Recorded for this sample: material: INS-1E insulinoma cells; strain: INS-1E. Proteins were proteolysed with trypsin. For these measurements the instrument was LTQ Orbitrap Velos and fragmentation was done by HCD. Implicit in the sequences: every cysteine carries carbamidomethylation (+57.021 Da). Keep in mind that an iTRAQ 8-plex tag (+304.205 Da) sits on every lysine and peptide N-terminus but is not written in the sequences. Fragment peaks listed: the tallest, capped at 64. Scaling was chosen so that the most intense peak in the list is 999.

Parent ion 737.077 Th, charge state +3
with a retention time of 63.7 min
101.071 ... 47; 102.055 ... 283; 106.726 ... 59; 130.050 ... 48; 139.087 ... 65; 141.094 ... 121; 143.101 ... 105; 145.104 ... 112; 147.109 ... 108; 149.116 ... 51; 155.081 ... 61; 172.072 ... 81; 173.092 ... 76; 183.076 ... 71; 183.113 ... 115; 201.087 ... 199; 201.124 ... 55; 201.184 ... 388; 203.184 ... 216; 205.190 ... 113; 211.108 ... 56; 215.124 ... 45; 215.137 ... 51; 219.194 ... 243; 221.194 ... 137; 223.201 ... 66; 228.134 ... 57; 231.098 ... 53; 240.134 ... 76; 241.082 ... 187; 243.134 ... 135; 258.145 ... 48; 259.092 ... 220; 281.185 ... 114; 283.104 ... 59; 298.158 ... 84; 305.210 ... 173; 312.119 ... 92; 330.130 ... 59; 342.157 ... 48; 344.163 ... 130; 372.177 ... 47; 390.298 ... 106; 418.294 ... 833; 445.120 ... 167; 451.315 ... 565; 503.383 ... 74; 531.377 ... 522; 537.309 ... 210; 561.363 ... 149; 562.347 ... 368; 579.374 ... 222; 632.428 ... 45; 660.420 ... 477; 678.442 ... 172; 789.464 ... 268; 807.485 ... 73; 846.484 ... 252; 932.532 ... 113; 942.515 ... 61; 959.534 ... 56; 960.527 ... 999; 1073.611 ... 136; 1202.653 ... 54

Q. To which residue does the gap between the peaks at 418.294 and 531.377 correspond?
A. Gap of 113.083 observed, consistent with residue mass 113.084 for leucine or isoleucine (L/I).

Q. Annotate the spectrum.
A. 451.32: y1, 579.37: y2, 678.44: y3, 807.49: y4, 418.29: b1, 531.38: b2, 660.42: b3, 789.46: b4, 846.48: b5, 960.53: b6, 1073.61: b7, 1202.65: b8, 561.36: y2-H2O, 562.35: y2-NH3, 942.52: b6-H2O, 390.30: a1, 503.38: a2, 632.43: a3, 932.53: a6, 172.07: internal GN, 173.09: internal EA-CO, 183.08: internal EA-H2O, 201.09: internal EA, 215.14: internal LE-CO, 228.13: internal NI, 231.10: internal EE-CO, 241.08: internal EE-H2O, 243.13: internal LE, 259.09: internal EE, 312.12: internal EEA-H2O, 330.13: internal EEA, 372.18: internal LEE, 101.07: immonium Q, 102.06: immonium E, 305.21: tag ion

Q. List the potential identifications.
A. LLEEGNIEEAEVQK
How sure: 99%

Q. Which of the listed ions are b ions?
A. b1, b2, b3, b4, b5, b6, b7 and b8.

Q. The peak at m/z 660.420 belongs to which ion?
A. m/z 660.420 is identified as b3, representing the first 3 residues (LLE), charge 1+.

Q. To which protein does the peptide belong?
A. Oxysterol-binding protein (Osbpl3, D3ZHZ3, Rattus norvegicus), residues 815 to 828.